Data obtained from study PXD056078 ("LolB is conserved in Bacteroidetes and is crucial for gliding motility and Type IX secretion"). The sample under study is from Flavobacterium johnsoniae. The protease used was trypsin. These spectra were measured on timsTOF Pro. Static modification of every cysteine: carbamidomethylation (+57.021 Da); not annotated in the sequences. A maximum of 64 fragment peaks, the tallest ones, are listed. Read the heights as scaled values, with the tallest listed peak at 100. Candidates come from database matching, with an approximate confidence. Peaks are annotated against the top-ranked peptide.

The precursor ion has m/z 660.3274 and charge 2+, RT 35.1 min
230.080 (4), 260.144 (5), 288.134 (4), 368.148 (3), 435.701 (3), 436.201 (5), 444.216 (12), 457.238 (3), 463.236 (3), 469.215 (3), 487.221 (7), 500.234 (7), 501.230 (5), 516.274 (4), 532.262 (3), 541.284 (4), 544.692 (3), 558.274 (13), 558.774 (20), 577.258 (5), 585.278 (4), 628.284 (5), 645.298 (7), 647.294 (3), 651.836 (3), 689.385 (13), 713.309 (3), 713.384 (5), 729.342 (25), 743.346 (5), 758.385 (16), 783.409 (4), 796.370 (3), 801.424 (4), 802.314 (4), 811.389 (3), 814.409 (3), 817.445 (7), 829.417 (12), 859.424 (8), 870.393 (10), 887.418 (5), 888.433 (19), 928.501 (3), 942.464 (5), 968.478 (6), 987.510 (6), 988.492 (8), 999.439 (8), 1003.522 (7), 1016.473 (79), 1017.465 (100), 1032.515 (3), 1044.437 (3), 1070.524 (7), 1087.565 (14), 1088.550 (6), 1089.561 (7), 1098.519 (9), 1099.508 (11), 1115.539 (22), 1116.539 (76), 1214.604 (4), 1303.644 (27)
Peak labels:
1032.515  y9
288.134  b2
645.298  b5
758.385  b6
887.418  b7
444.216  b7^2
1016.473  b8
1115.539  b9
558.274  b9^2
1214.604  b10
628.284  b5-NH3
870.393  b7-NH3
435.701  b7-NH3^2
999.439  b8-NH3
500.234  b8-NH3^2
1098.519  b9-NH3
260.144  a2
859.424  a7
Putative IDs:
1) TWDKNLEEVVS - 99%
Modifications: none
Molecular formula: C58H90N14O21
Theoretical neutral mass: 1318.6405 Da
Bonds covered: 7 of 10
Protein match: ATP-dependent zinc metalloprotease FtsH (ftsH, A5FGN4)
Residues: 631-641
Protein's organism: Flavobacterium johnsoniae
Precursor neutral mass: 1318.640 Da